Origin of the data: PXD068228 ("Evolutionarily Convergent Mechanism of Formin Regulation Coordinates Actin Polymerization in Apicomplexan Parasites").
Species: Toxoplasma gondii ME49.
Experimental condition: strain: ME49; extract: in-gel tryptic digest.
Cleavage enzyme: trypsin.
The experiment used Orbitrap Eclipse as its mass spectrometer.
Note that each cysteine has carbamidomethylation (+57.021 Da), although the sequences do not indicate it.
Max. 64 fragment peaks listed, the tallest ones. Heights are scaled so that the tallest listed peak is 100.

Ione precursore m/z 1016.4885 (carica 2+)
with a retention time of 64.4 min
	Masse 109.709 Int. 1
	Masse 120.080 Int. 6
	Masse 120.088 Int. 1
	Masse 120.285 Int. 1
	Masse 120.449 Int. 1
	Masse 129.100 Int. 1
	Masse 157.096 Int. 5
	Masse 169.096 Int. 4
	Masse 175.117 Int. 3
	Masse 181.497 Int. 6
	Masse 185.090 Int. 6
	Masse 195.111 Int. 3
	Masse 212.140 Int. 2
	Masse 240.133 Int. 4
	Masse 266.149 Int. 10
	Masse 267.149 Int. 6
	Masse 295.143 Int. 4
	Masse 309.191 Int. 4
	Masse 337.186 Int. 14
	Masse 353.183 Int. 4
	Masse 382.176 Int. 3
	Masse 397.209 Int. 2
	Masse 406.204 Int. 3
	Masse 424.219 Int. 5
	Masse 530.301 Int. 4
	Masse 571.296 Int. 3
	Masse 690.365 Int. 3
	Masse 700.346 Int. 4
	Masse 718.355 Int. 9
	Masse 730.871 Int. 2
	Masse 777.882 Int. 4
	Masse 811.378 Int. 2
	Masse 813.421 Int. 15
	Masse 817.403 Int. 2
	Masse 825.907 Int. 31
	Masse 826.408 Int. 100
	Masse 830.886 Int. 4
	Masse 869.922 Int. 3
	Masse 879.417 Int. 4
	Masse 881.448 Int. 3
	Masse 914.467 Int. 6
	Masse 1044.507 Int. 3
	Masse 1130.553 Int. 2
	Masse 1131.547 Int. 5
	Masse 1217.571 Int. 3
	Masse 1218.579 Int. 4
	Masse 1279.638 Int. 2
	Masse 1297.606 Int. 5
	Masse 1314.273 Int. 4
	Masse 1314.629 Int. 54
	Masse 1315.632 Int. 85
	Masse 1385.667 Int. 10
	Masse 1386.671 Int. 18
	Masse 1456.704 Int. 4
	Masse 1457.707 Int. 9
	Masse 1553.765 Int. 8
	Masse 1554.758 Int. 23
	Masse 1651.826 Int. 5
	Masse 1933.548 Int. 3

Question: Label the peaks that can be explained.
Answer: {"120.080": "imm(F)", "175.117": "y(1)", "240.133": "int(PAA)", "266.149": "int(PPA)", "267.149": "a(2)", "295.143": "b(2)", "337.186": "int(PPAA)", "353.183": "int(SPPA)", "382.176": "b(3)", "424.219": "int(PAAPS)", "530.301": "y(4)", "690.365": "a(7)", "700.346": "b(7)-H2O", "718.355": "b(7)", "813.421": "y(7)", "825.907": "y(16)^2+", "914.467": "y(8)", "1130.553": "y(10)", "1217.571": "y(11)", "1218.579": "y(11) M+1", "1297.606": "y(12)-NH3", "1314.629": "y(12)", "1315.632": "y(12) M+1", "1385.667": "y(13)", "1456.704": "y(14)", "1553.765": "y(15)"}

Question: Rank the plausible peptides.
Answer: FFSPPAAPSSETPGENIQR 0.99

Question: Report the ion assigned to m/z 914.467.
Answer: m/z 914.467, ion y(8), the last 8 residues (TPGENIQR), charge 1+.